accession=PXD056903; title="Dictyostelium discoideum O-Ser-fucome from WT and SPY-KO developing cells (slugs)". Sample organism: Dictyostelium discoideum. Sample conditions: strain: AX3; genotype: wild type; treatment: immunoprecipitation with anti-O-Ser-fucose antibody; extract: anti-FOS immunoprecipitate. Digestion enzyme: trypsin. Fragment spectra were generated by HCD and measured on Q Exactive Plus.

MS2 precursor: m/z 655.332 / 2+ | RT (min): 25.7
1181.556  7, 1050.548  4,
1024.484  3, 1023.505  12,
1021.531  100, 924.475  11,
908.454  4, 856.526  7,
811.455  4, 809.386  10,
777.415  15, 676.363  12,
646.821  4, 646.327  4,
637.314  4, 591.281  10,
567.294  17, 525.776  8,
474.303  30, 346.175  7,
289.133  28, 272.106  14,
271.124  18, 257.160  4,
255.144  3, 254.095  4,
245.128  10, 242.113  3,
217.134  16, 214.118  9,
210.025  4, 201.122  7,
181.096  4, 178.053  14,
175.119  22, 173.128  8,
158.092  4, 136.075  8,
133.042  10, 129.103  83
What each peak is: 175.119: y1; 474.303: y4; 676.363: y6; 777.415: y7; 924.475: y8; 1021.531: y9; 1181.556: y10; 591.281: y10^2+; 289.133: b2; 158.092: y1-17; 271.124: b2-18; 272.106: b2-17; 646.327: parent-18^2+; 646.821: parent-17^2+; 173.128: internal SI-28; 201.122: internal SI; 217.134: internal PF-28; 245.128: internal PF; 346.175: internal PFT; 133.042: imm(C(cam))
Peptide matches:
* KC[Carbamidomethyl]PFTSDVSIR - 0.99
Calculated mass: 1308.6496 Da; Bond coverage: 7 of 10; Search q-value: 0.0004; Source protein: Small ribosomal subunit protein uS17 (rps11, Q54S90); Location: 57-67; Organism: Dictyostelium discoideum